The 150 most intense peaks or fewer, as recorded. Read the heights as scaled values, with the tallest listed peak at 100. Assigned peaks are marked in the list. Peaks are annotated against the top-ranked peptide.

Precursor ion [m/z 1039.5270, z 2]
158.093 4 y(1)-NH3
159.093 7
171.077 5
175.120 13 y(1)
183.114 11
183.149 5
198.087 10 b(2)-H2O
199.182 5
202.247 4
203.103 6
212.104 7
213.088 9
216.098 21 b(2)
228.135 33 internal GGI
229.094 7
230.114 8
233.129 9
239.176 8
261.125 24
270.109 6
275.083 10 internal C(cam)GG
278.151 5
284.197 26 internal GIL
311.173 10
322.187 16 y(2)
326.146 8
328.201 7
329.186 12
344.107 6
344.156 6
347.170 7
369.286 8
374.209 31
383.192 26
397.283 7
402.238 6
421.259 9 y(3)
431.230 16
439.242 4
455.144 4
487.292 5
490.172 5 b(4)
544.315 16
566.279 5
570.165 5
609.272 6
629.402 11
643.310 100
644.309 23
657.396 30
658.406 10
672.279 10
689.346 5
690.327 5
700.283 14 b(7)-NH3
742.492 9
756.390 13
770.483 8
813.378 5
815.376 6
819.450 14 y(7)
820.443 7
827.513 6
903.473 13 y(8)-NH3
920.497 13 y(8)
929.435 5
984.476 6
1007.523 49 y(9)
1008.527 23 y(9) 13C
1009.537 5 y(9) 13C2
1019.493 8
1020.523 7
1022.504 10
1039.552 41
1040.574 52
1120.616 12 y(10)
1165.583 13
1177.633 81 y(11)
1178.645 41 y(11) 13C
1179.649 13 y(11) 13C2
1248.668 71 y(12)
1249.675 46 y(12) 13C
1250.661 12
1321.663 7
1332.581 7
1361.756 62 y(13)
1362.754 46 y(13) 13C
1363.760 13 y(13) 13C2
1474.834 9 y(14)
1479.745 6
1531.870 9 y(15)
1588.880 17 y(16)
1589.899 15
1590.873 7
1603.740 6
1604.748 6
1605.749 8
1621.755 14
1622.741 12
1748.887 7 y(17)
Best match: TNNC(cam)GGILAGISTGNNIVFR (confident, 99%)
Elemental formula: C87H144N28O29S; Theoretical neutral mass: 2077.0375 Da; Mass error: +0.9 ppm; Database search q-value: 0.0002

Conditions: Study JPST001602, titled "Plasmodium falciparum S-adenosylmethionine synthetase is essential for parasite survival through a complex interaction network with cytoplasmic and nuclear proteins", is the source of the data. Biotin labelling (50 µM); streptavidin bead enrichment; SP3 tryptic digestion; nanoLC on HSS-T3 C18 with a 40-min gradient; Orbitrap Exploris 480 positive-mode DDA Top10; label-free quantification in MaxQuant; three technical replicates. The sample: organism: Plasmodium falciparum; strain: NF54; extract: streptavidin pull-down of biotinylated proteins; method: nanoLC-MS/MS Orbitrap Exploris 480 DDA positive mode. Enzyme used for proteolysis: trypsin. Peptides were fragmented with HCD.